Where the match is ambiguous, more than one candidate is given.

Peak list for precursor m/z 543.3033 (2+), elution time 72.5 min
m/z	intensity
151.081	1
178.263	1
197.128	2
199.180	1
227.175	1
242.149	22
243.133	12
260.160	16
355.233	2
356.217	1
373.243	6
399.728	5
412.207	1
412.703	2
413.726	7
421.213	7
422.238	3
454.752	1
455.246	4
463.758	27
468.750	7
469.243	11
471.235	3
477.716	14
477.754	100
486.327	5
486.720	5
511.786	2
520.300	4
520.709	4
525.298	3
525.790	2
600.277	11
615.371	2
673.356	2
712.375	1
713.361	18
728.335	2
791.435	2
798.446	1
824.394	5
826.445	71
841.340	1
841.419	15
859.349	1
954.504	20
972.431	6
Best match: YGHLELIQL (99%)
Modified residues: none
Theoretical neutral mass: 1084.5917 Da
Share of listed intensity explained: 72%
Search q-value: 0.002
Organism: Homo sapiens
Precursor neutral mass: 1084.592 Da
Residues whose order the peaks leave open: Y1-L4
Fragment annotation: [(260.160, "y2 +QL"), (373.243, "y3 +I"), (486.327, "y4 +L"), (615.371, "y5 +E"), (471.235, "b4"), (600.277, "b5 +E"), (713.361, "b6 +L"), (826.445, "b7 +I"), (413.726, "b7++"), (954.504, "b8 +Q"), (477.754, "b8++"), (242.149, "y2-H2O"), (243.133, "y2-NH3"), (355.233, "y3-H2O"), (356.217, "y3-NH3"), (468.750, "b8-H2O++"), (469.243, "b8-NH3++"), (798.446, "a7"), (199.180, "int LI-CO"), (227.175, "int LI")]

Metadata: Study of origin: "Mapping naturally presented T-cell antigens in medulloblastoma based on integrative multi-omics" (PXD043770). Material from Homo sapiens was analysed. Experimental condition: material: brain tumor tissue; clinical group: medulloblastoma; extract: HLA class I immunoprecipitation (W6/32). These are peptides measured without any protease digest. Instrument used: Orbitrap Fusion Lumos. Fragmentation used: CID.